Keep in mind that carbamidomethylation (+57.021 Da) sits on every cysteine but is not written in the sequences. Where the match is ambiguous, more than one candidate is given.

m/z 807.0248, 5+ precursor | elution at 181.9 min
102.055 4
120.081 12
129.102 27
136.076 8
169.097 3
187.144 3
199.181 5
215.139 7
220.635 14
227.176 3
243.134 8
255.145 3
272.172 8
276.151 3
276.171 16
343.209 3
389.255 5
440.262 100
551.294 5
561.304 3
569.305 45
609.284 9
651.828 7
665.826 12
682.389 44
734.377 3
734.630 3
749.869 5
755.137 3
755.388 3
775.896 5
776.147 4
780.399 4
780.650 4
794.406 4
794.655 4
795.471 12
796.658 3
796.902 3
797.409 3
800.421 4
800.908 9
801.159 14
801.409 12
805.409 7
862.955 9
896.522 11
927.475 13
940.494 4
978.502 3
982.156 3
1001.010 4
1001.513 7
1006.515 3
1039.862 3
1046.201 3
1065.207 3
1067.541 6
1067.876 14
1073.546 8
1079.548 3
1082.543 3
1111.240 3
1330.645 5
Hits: {"FKIGDQEFDHLPALLEFYKIHYLDTTTLIEPAPR": "high, 99%"}
PTMs: none | Precursor mass error: -0.1 ppm | Intensity explained: 73% | Backbone bonds with an ion: 18 of 33 | Protein's organism: Homo sapiens
Fragment ions: y(4) at 440.26 | y(5) at 569.31 | y(6) at 682.39 | b(2) at 276.17 | y(4)²⁺ at 220.64 | b(16)²⁺ at 927.48 | imm F at 120.08 | b(11)²⁺ at 665.83 | y(7) at 795.47 | y(8) at 896.52 | b(15)²⁺ at 862.96 | b(10)²⁺ at 609.28 | b(18)-H2O²⁺ at 1073.55 | y(2) at 272.17 | int. LE at 243.13 | imm Y at 136.08 | y(14)-NH3²⁺ at 805.41 | b(17)²⁺ M+1 at 1001.51 | int. TL at 215.14 | b(11) at 1330.65 | y(5)-H2O at 551.29 | b(3) at 389.26 | b(13)²⁺ at 749.87 | int. LL-CO at 199.18 | imm E at 102.06 | b(17)²⁺ at 1001.01 | int. PA at 169.10 | b(18)²⁺ at 1082.54 | y(3) at 343.21 | b(27)³⁺ at 1079.55 | y(2)-NH3 at 255.15 | int. TL-CO at 187.14 | int. LL at 227.18 | b(14)-H2O²⁺ at 797.41 | b(5) at 561.30 | y(5)-H2O²⁺ at 276.15 | b(24)³⁺ at 978.50

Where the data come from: The origin of the sample is Homo sapiens. Digestion was done with trypsin. MS2 fragmentation method: HCD.